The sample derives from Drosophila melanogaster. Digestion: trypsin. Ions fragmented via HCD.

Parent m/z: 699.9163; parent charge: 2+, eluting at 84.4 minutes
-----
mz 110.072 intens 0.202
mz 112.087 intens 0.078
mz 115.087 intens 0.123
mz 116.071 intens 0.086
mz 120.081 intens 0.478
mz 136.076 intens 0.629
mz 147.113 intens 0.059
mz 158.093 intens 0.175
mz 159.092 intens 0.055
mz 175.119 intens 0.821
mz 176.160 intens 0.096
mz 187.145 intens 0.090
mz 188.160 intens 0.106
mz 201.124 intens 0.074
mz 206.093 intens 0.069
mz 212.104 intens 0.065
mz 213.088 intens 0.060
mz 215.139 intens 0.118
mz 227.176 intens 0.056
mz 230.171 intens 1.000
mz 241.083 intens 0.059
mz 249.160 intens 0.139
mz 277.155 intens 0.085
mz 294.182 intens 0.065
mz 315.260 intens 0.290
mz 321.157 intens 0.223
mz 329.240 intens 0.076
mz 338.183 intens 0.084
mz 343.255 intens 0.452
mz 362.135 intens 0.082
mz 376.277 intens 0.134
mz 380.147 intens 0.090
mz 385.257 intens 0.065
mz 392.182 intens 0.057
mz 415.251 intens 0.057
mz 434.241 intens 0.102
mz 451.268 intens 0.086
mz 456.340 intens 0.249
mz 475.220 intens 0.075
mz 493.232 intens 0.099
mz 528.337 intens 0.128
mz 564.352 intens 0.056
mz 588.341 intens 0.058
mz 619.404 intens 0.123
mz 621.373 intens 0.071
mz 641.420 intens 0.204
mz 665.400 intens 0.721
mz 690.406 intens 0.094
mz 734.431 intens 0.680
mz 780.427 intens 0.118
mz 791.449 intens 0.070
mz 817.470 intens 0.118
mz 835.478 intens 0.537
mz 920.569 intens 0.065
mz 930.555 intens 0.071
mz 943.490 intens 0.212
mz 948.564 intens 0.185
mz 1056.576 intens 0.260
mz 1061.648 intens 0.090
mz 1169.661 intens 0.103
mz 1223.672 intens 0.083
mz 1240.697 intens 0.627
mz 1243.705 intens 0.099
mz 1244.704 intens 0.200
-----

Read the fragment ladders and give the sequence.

The precursor, m/z 699.9163 with charge state 2+, has neutral mass 1397.818 Da.

y series, C-terminal residue first, counted from water plus a proton (19.018):
y1 175.119: +156.101 = R
y2 338.183: +163.064 = Y
y3 451.268: +113.085 = L/I
y4 564.352: +113.084 = L/I
y5 665.400: +101.048 = T
y6 780.427: +115.027 = D
y7 943.490: +163.063 = Y
y8 1056.576: +113.086 = L/I
Subtracting the last y ion from MH+: 342.25 = L/I with the terminal +229.16

b-ion ladder, read starting at the N-terminus, from a single proton (1.007):
b1 343.255: +342.248 = L/I with the terminal +229.16
b2 456.340: +113.085 = L/I
b3 619.404: +163.064 = Y
b4 734.431: +115.027 = D
b5 835.478: +101.047 = T
b6 948.564: +113.086 = L/I
b7 1061.648: +113.084 = L/I
The gap from the last b ion to the whole peptide (MH+, less water) is 319.17, which corresponds to a gap (could be R + Y, in either order)

The match is (tmt)-LLYDTILYR (calculated mass 1397.812 Da). The steps do not tell L from I, so the letters chosen there are not shown by the ladders.

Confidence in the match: confident
Peak labels: y1 +R at 175.119; y2 +Y at 338.183; y3 +L at 451.268; y4 +I at 564.352; y5 +T at 665.400; y6 +D at 780.427; y7 +Y at 943.490; y8 +L at 1056.576; b1 +(tmt)-L at 343.255; b2 +L at 456.340; b3 +Y at 619.404; b4 +D at 734.431; b5 +T at 835.478; b6 +I at 948.564; b7 +L at 1061.648; y1-NH3 at 158.093; y2-NH3 at 321.157; y3-NH3 at 434.241; b5-H2O at 817.470; b6-H2O at 930.555; a1 at 315.260; a6 at 920.569; int(TI-CO) at 187.145; int(TI) at 215.139; int(IL) at 227.176; int(LY-CO) at 249.160; int(LY) at 277.155; int(YDT-H2O) at 362.135; int(YDT) at 380.147; int(LYD) at 392.182; int(LYDT) at 493.232; imm R-NH3 at 112.087; imm Y at 136.076; intact tag at 230.171